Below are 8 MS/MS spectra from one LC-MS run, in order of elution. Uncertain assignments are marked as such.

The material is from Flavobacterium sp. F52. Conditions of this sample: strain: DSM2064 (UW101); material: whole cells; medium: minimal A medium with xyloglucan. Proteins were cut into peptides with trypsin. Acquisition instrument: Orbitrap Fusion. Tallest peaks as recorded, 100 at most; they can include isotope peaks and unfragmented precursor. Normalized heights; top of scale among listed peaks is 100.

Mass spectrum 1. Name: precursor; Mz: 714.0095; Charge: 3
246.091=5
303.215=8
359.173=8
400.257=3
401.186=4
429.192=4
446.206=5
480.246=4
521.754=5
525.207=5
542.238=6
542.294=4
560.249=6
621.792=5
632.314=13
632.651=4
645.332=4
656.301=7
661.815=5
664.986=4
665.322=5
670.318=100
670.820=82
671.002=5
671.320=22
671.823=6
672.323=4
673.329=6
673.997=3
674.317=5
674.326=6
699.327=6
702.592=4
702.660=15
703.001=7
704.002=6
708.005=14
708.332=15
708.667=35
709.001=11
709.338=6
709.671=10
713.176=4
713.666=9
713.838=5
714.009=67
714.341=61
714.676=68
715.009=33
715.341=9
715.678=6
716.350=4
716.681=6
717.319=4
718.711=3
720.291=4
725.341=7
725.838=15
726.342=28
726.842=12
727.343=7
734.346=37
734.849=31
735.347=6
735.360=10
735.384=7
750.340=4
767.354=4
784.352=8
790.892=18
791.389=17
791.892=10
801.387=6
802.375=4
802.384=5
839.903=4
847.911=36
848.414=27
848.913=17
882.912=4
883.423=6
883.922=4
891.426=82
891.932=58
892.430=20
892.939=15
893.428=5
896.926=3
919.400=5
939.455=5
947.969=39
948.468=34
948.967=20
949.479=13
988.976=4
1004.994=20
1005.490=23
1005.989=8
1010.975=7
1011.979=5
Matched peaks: 246.091 [b2], 303.215 [y2], 359.173 [b3], 446.206 [b4], 521.754 [y9^2], 542.238 [b5-18], 560.249 [b5], 621.792 [y11^2], 632.314 [y17^3], 632.651 [y17^3 M+1], 645.332 [a6], 656.301 [b6-17], 661.815 [y12-17^2], 670.318 [y12^2], 670.820 [y12^2 M+1], 671.320 [y12^2 M+2], 671.823 [y12^2 M+3], 673.329 [b6], 708.005 [precursor-18^3], 714.009 [precursor^3], 714.341 [precursor^3 M+1], 714.676 [precursor^3 M+2], 715.009 [precursor^3 M+3], 725.341 [y13-18^2], 725.838 [y13-17^2], 734.346 [y13^2], 734.849 [y13^2 M+1], 735.347 [y13^2 M+2], 784.352 [b7-17], 790.892 [y14^2], 791.389 [y14^2 M+1], 791.892 [y14^2 M+2], 801.387 [b7], 802.384 [b7 M+1], 847.911 [y15^2], 848.414 [y15^2 M+1], 848.913 [y15^2 M+2], 882.912 [y16-17^2], 891.426 [y16^2], 891.932 [y16^2 M+1], 892.430 [y16^2 M+2], 892.939 [y16^2 M+3], 919.400 [b17^2], 939.455 [y17-17^2], 947.969 [y17^2], 948.468 [y17^2 M+1], 948.967 [y17^2 M+2], 1004.994 [y18^2], 1005.490 [y18^2 M+1], 1005.989 [y18^2 M+2]
Hits: {"MNLSNLQPAEGSTHNQN[Deamidated]KR": 0.70, "MNLSNLQPAEGSTHN[Deamidated]QNKR": 0.20}
Positional isomers that this scan does not fully resolve.

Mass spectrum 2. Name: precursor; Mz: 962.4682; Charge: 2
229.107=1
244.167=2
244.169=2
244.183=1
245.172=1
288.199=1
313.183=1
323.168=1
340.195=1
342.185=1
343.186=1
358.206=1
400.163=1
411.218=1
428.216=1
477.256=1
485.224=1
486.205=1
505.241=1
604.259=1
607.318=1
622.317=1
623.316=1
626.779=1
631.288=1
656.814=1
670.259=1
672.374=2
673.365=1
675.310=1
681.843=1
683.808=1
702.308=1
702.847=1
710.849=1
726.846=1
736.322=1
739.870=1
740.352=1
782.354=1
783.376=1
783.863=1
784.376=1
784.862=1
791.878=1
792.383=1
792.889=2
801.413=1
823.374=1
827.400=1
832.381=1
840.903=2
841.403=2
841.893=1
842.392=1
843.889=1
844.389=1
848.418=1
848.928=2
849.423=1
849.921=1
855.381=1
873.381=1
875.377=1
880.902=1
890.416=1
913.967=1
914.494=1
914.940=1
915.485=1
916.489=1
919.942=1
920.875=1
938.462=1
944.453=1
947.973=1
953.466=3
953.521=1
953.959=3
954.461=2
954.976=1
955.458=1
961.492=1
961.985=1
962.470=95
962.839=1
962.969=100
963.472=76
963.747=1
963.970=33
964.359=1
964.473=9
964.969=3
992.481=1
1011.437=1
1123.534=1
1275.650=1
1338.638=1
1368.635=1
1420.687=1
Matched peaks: 244.167 [y2], 245.172 [y2 M+1], 340.195 [y3-18], 342.185 [b3], 358.206 [y3], 428.216 [y4-17], 477.256 [a4], 505.241 [b4], 631.288 [b6-18], 672.374 [y6], 675.310 [b12-17^2], 681.843 [y12^2], 683.808 [b12^2], 736.322 [b7], 740.352 [b13^2], 783.376 [y14-17^2], 783.863 [b14^2], 791.878 [y14^2], 792.383 [y14^2 M+1], 792.889 [y14^2 M+2], 801.413 [y7], 832.381 [b15-17^2], 840.903 [b15^2], 841.403 [b15^2 M+1], 848.418 [y15^2], 855.381 [b8-18], 873.381 [b8], 880.902 [b16-17^2], 914.494 [y8], 953.466 [precursor-18^2], 953.959 [precursor-18^2 M+1], 954.461 [precursor-18^2 M+2], 962.470 [precursor^2], 962.969 [precursor^2 M+1], 963.472 [precursor^2 M+2], 963.970 [precursor^2 M+3], 1123.534 [b10], 1275.650 [y11]
Hits: {"PMLYGSSHHIENISNPK": 0.99}
Modifications: none | Share of listed intensity explained: 87% | Cleavages seen: 14 of 16 | Order taken from the database: P1-M2, P16-K17

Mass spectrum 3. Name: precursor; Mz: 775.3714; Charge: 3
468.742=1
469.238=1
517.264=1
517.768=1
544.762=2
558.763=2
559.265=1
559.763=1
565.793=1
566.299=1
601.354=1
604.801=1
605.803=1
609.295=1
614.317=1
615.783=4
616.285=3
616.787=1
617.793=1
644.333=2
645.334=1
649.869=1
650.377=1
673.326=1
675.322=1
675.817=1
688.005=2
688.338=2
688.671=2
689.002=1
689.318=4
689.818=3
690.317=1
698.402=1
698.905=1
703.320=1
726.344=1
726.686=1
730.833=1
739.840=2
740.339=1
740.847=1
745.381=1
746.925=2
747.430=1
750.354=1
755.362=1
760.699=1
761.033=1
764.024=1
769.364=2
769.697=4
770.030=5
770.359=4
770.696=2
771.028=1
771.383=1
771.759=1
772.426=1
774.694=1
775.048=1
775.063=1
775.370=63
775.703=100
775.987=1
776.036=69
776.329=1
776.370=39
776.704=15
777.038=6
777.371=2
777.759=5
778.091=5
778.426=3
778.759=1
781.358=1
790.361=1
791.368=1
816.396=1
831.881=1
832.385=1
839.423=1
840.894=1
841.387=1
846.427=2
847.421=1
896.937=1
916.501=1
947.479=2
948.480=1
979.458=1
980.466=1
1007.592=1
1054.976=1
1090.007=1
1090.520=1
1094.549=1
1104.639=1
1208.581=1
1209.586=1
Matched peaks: 558.763 [b10^2], 559.265 [b10^2 M+1], 559.763 [b10^2 M+2], 604.801 [y11^2], 615.783 [b11^2], 616.285 [b11^2 M+1], 616.787 [b11^2 M+2], 644.333 [y6], 645.334 [y6 M+1], 673.326 [y12^2], 688.005 [y19^3], 688.338 [y19^3 M+1], 688.671 [y19^3 M+2], 689.002 [y19^3 M+3], 689.318 [b12^2], 689.818 [b12^2 M+1], 690.317 [b12^2 M+2], 726.344 [y20^3], 730.833 [b13-18^2], 739.840 [b13^2], 740.339 [b13^2 M+1], 740.847 [b13^2 M+2], 745.381 [y7], 769.364 [precursor-18^3], 769.697 [precursor-17^3], 770.030 [precursor-17^3 M+1], 770.359 [precursor-17^3 M+2], 770.696 [precursor-17^3 M+3], 775.370 [precursor^3], 775.703 [precursor^3 M+1], 776.036 [precursor^3 M+2], 776.370 [precursor^3 M+3], 781.358 [b14-18^2], 790.361 [b14^2], 816.396 [b8], 831.881 [b15-18^2], 832.385 [b15-18^2 M+1], 840.894 [b15^2], 846.427 [y8], 947.479 [y9], 948.480 [y9 M+1], 979.458 [b9], 980.466 [b9 M+1], 1094.549 [y10], 1208.581 [y11], 1209.586 [y11 M+1]
Hits: {"FN[Deamidated]GGRPSVYHNFTTTPNNTAK": 0.90}
Modifications: deamidation on N2 | Share of listed intensity explained: 83% | Cleavages seen: 10 of 20 | Order taken from the database: G3-V8, P16-K21

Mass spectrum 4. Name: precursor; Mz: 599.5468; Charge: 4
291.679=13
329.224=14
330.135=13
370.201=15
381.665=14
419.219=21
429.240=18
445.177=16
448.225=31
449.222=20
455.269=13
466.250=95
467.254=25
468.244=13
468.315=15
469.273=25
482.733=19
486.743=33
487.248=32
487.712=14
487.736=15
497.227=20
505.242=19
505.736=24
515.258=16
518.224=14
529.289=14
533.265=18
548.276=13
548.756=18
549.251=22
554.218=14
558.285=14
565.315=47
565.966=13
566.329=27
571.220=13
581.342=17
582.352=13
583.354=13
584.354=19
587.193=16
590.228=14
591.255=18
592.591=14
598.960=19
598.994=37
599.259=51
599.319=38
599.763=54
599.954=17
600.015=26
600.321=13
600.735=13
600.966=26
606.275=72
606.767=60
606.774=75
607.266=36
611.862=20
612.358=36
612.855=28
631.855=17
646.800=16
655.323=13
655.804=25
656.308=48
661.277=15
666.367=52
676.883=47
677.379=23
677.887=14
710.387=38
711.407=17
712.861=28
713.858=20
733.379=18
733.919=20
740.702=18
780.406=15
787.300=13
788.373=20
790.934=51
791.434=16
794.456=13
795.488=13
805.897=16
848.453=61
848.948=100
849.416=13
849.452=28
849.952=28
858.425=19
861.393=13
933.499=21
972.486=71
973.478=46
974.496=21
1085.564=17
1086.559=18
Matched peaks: 419.219 [y8^2], 429.240 [b8^2], 449.222 [y4-17], 455.269 [b4], 466.250 [y4], 467.254 [y4 M+1], 486.743 [b9^2], 487.248 [b9^2 M+1], 505.242 [y10^2], 518.224 [int PSAFD], 548.756 [y11^2], 565.315 [y5], 606.275 [y12^2], 606.774 [y12^2 M+1], 646.800 [y13-18^2], 655.804 [y13^2], 666.367 [y6], 710.387 [b7], 780.406 [y7], 972.486 [b9], 1085.564 [b10], 1086.559 [b10 M+1]
Hits: {"LANRPSAFDLVDSN[Deamidated]GGNTVGHPR": 0.90, "LANRPSAFDLVDSNGGN[Deamidated]TVGHPR": 0.05}
Positional isomers that this scan does not fully resolve.
Modifications: deamidation on N14 | Share of listed intensity explained: 29% | Cleavages seen: 13 of 22 | Order taken from the database: L1-R4, P5-A7, N14-G15, G20-R23

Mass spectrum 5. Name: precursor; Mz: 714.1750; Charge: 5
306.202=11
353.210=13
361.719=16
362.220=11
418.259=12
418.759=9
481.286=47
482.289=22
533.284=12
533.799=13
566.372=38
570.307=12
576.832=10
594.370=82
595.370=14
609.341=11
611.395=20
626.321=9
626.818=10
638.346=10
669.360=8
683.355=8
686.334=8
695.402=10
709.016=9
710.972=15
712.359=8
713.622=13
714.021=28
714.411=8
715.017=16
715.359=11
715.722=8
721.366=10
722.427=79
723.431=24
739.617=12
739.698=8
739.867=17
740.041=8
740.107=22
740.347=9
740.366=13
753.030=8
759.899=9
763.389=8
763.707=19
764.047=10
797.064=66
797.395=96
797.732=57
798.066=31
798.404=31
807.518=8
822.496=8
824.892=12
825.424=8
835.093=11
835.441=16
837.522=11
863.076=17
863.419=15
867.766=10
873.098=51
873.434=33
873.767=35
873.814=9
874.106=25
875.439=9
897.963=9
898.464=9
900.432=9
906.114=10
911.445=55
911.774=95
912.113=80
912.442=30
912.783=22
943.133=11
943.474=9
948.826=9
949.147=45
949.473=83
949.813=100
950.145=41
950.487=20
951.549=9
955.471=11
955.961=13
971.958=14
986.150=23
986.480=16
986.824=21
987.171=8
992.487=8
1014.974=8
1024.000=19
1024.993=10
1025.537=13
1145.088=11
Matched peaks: 353.210 [b6-17^2], 361.719 [b6^2], 362.220 [b6^2 M+1], 418.259 [b7^2], 418.759 [b7^2 M+1], 481.286 [b4], 482.289 [b4 M+1], 533.284 [b9^2], 566.372 [a5], 594.370 [b5], 595.370 [b5 M+1], 638.346 [y10^2], 669.360 [y5], 722.427 [b6], 723.431 [b6 M+1], 739.698 [y18^3], 763.389 [y19^3], 797.064 [y20^3], 797.395 [y20^3 M+1], 797.732 [y20^3 M+2], 798.066 [y20^3 M+3], 873.098 [y22^3], 873.434 [y22^3 M+1], 873.767 [y22^3 M+2], 874.106 [y22^3 M+3], 897.963 [y14^2], 898.464 [y14^2 M+1], 911.445 [y23^3], 911.774 [y23^3 M+1], 912.113 [y23^3 M+2], 912.442 [y23^3 M+3], 949.147 [y24^3], 955.471 [y15^2], 1024.000 [y16^2], 1025.537 [y8]
Hits: {"IRPNIQLDDITAGIHN[Deamidated]NYELHLEQVEQHKK": 0.70, "IRPNIQLDDITAGIHNN[Deamidated]YELHLEQVEQHKK": 0.20}
Positional isomers that this scan does not fully resolve.

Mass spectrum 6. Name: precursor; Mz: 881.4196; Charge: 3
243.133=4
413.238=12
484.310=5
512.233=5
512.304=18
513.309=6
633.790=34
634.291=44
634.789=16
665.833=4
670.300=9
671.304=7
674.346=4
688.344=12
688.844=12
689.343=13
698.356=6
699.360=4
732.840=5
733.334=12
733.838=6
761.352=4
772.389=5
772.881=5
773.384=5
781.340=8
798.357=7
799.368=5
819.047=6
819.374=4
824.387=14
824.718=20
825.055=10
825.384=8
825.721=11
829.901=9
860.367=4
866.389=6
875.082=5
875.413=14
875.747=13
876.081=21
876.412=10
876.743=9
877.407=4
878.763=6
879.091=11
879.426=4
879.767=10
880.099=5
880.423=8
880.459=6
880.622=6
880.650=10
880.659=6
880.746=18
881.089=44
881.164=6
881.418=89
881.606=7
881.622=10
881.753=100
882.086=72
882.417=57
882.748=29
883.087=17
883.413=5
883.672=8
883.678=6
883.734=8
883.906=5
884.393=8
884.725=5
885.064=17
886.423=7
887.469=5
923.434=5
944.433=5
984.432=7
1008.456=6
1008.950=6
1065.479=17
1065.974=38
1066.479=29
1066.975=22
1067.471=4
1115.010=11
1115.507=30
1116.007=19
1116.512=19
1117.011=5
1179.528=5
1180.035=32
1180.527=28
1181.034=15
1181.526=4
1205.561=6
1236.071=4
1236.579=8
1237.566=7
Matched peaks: 413.238 [b4], 484.310 [a5], 512.233 [y4], 512.304 [b5], 513.309 [b5 M+1], 633.790 [y11^2], 634.291 [y11^2 M+1], 634.789 [y11^2 M+2], 670.300 [y6], 671.304 [y6 M+1], 688.344 [b13^2], 688.844 [b13^2 M+1], 689.343 [b13^2 M+2], 732.840 [y13^2], 761.352 [y14^2], 772.389 [b15^2], 781.340 [y7-17], 798.357 [y7], 824.387 [y22^3], 824.718 [y22^3 M+1], 825.055 [y22^3 M+2], 825.384 [y22^3 M+3], 875.082 [precursor-18^3], 875.413 [precursor-17^3], 875.747 [precursor-17^3 M+1], 876.081 [precursor-17^3 M+2], 876.412 [precursor-17^3 M+3], 881.089 [precursor^3], 881.418 [precursor^3 M+1], 881.753 [precursor^3 M+2], 882.086 [precursor^3 M+3], 886.423 [y16^2], 984.432 [y8], 1065.479 [y19^2], 1065.974 [y19^2 M+1], 1066.479 [y19^2 M+2], 1066.975 [y19^2 M+3], 1115.010 [y20^2], 1115.507 [y20^2 M+1], 1116.007 [y20^2 M+2], 1116.512 [y20^2 M+3], 1179.528 [y21^2], 1180.035 [y21^2 M+1], 1180.527 [y21^2 M+2], 1181.034 [y21^2 M+3], 1236.071 [y22^2], 1236.579 [y22^2 M+1]
Hits: {"GLLEVDQDHLGPTPANWQSADYSK via the M+1 peak": 0.55, "GLLEVDQ[Deamidated]DHLGPTPANWQSADYSK": 0.30}
A deamidated peptide is hard to tell from a heavier isotope of the unmodified one.

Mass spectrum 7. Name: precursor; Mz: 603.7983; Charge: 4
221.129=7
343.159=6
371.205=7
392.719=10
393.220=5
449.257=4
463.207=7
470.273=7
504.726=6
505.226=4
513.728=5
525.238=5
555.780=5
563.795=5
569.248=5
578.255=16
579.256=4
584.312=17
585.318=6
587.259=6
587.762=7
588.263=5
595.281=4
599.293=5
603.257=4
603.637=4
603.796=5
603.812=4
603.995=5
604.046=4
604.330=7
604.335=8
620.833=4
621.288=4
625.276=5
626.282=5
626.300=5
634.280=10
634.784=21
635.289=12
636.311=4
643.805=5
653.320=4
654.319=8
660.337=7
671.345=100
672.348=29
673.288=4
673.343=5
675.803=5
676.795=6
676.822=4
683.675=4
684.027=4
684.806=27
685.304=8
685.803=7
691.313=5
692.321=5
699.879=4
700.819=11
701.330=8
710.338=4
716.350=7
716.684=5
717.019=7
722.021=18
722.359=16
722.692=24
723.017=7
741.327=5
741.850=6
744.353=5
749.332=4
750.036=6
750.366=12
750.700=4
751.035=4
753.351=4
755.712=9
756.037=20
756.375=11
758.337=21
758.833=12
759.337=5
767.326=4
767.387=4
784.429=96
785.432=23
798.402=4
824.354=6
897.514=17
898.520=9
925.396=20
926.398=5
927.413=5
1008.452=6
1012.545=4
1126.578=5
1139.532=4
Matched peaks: 221.129 [a2], 343.159 [int NLD], 371.205 [y3], 392.719 [y7^2], 393.220 [y7^2 M+1], 449.257 [y8^2], 470.273 [y4], 563.795 [y10^2], 578.255 [b11-18^2], 584.312 [y5], 585.318 [y5 M+1], 587.259 [b11^2], 587.762 [b11^2 M+1], 588.263 [b11^2 M+2], 599.293 [precursor-18^4], 603.796 [precursor^4], 604.046 [precursor^4 M+1], 643.805 [b12^2], 654.319 [y6-17], 671.345 [y6], 672.348 [y6 M+1], 673.288 [b6], 683.675 [y19^3], 700.819 [b13^2], 722.021 [y20^3], 722.359 [y20^3 M+1], 722.692 [y20^3 M+2], 749.332 [b14-18^2], 755.712 [y21^3], 756.037 [b21^3], 756.375 [b21^3 M+1], 758.337 [b14^2], 758.833 [b14^2 M+1], 759.337 [b14^2 M+2], 767.387 [y7-17], 784.429 [y7], 785.432 [y7 M+1], 897.514 [y8], 898.520 [y8 M+1], 1012.545 [y9], 1126.578 [y10]
Hits: {"FTN[Deamidated]ATHNLDGTLNDLLSNVSHK": 0.65, "FTNATHN[Deamidated]LDGTLNDLLSNVSHK": 0.25}
Positional isomers that this scan does not fully resolve.

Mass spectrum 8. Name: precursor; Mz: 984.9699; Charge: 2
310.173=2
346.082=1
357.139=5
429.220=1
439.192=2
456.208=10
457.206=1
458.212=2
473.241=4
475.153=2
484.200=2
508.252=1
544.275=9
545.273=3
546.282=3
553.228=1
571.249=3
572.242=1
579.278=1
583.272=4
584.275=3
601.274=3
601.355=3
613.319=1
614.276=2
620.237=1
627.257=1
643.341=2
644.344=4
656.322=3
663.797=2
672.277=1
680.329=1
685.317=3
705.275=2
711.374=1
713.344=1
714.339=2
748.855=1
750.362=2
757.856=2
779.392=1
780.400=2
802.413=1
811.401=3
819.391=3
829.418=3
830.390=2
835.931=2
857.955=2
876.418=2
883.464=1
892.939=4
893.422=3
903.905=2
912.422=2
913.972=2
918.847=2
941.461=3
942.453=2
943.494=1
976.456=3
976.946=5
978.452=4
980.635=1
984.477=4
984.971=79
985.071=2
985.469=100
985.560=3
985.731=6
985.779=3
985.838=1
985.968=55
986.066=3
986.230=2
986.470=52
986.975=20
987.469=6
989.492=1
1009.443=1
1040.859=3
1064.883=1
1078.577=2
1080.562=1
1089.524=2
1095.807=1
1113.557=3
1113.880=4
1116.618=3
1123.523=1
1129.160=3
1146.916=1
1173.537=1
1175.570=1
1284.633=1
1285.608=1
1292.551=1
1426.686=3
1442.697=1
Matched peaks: 310.173 [y2], 357.139 [b4], 456.208 [b5], 473.241 [y3], 484.200 [int PGDVD], 544.275 [y4], 553.228 [b6-18], 643.341 [y5], 748.855 [y12-17^2], 779.392 [b8-18], 829.418 [y6], 892.939 [y15^2], 912.422 [b9], 941.461 [y16^2], 976.456 [precursor-17^2], 984.971 [precursor^2], 985.469 [precursor^2 M+1], 1009.443 [b10-17], 1285.608 [y10]
Hits: {"SPGDVDLLN[Deamidated]NNWVAYYK": 0.85, "SPGDVDLLNN[Deamidated]NWVAYYK": 0.10}
Positional isomers that this scan does not fully resolve.
Modifications: deamidation on N9 | Share of listed intensity explained: 44% | Cleavages seen: 11 of 16 | Order taken from the database: G3-D4, D6-L7, L8-N9, Y16-K17